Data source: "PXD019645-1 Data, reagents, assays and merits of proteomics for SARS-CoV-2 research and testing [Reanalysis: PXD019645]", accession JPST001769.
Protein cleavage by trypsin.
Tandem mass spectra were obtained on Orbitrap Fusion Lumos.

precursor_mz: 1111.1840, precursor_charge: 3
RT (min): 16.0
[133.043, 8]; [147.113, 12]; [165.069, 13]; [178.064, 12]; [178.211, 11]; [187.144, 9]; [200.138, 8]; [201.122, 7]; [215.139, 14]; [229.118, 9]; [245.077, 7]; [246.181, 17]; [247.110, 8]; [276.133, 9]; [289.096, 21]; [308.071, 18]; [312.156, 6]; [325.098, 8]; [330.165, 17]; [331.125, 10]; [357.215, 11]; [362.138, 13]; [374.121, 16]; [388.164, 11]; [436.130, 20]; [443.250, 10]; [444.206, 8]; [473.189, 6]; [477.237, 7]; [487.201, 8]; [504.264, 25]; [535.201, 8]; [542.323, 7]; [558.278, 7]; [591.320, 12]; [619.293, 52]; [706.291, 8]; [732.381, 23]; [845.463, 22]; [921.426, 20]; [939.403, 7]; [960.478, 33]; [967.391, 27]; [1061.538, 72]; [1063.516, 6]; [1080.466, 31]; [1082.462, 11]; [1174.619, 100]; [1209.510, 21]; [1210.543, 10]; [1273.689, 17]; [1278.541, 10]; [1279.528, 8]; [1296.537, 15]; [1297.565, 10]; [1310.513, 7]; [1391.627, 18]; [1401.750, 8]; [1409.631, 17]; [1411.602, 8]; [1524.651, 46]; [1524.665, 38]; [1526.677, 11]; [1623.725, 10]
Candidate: ITNDC[Carbamidomethyl]PEHLESIDVM[Oxidation]C[Carbamidomethyl]QVLTDLIDEEVK
Match confidence: 0.98
Also possible: none
PTMs: carbamidomethylation on C5, oxidation on M15 and carbamidomethylation on C16
Mass error: -0.1 ppm
Intensity explained: 78%
Bonds covered: 20 of 27
Precursor neutral mass: 3330.530 Da
Order not fixed by the main ion series: I1-T2, N3-D4, C5-H8, M15-C16
Peaks accounted for:
y10	1174.619
y9	1061.538
y5	619.293
b13	1524.665
y8	960.478
b9	1080.466
b8	967.391
y4	504.264
y6	732.381
y7	845.463
int C[Carbamidomethyl]Q	289.096
b10	1209.510
int M[Oxidation]C[Carbamidomethyl]Q	436.130
b12-H2O	1391.627
int M[Oxidation]C[Carbamidomethyl]	308.071
int LES	330.165
b12	1409.631
y11	1273.689
y2	246.181
int DEE	374.121
b11	1296.537
b2	215.139
int DVM[Oxidation]	362.138
y1	147.113
int C[Carbamidomethyl]QV	388.164
y3-H2O	357.215
b14	1623.725
int LESI	443.250
int TND	331.125
b11-H2O	1278.541
a2	187.144
int ID	229.118
b4	444.206
int IDEE	487.201
imm C(cam)	133.043
int VM[Oxidation]C[Carbamidomethyl]Q	535.201
int VM[Oxidation]	247.110
y12	1401.750
b11-NH3	1279.528
int DE	245.077
a8	939.403
int SI	201.122
b3-NH3	312.156
int DEEV	473.189